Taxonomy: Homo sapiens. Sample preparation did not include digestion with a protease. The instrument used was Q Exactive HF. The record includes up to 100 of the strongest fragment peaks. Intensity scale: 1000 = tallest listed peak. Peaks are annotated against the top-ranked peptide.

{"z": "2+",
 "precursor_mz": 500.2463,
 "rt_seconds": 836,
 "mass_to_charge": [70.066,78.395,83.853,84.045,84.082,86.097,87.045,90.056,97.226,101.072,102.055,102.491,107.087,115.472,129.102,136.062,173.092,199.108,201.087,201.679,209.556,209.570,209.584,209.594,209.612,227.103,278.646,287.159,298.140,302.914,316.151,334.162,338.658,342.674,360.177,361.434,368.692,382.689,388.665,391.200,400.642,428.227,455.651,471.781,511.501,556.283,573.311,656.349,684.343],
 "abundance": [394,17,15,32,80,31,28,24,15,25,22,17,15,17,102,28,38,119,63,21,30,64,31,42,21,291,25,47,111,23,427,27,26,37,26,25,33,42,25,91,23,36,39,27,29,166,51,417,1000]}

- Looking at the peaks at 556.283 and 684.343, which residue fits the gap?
  The spacing of 128.060 matches glutamine (Q), whose residue mass is 128.059.

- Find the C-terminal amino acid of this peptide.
  Alanine, symbol A.

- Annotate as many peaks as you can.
  70.066,immonium P
84.045,immonium E-H2O
90.056,y1
101.072,immonium Q
102.055,immonium E
173.092,a2
199.108,int. PE-CO
201.087,b2
227.103,int. PE
278.646,b5^2+
298.140,y3-H2O
316.151,y3
334.162,b6-NH3^2+
342.674,b6^2+
382.689,b7-NH3^2+
391.200,b7^2+
428.227,b4
556.283,b5
656.349,a6
684.343,b6

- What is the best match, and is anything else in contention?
    AERAQQPEA, 99%

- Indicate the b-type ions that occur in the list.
  b2, b4, b5, b6 and b7.